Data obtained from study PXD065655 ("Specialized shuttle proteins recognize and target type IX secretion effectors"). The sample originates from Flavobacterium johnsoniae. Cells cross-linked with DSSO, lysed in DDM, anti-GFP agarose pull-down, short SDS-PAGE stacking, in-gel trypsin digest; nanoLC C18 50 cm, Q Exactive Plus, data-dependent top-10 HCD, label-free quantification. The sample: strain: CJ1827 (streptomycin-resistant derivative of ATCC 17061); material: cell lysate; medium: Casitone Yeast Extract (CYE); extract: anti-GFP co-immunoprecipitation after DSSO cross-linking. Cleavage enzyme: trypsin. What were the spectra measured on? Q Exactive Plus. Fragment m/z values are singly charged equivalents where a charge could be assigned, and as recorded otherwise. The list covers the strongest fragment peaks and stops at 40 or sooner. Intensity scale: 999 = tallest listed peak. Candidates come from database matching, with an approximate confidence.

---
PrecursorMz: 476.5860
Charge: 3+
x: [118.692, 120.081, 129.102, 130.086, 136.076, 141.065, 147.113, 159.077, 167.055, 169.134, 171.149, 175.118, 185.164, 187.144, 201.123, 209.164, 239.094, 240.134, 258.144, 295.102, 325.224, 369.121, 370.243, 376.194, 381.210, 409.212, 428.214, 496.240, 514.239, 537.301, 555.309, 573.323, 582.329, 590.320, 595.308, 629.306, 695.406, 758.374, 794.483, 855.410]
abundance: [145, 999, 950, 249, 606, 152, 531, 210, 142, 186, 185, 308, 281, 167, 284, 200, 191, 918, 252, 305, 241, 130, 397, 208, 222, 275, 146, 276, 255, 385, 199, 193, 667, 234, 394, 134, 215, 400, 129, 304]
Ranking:
  KIETTPYVDSFK [confident]
Elemental formula: C66H102N14O21
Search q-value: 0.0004
Precursor neutral mass: 1426.736 Da
Marked peaks: 120.081 immonium F; 129.102 y1-H2O; 130.086 y1-NH3; 136.076 immonium Y; 147.113 y1; 381.210 y3; 428.214 y7++; 496.240 y4; 555.309 b5-H2O; 573.323 b5; 595.308 y5; 758.374 y6; 855.410 y7